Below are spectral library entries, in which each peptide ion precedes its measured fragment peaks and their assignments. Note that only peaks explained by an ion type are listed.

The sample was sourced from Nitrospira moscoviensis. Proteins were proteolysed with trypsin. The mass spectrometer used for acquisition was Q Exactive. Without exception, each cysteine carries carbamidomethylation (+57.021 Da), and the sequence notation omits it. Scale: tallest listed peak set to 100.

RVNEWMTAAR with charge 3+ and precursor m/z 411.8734
102.055	21	immonium E
104.053	100	immonium M
112.087	33	immonium R-NH3
120.080	62	b2-NH3++
158.092	18	y1-NH3+
159.090	83	immonium W
175.118	61	y1+
317.191	26	y3+
370.218	26	b3+
418.240	61	y4+
471.268	23	a4+
499.257	57	b4+
Reliability: probable, 95%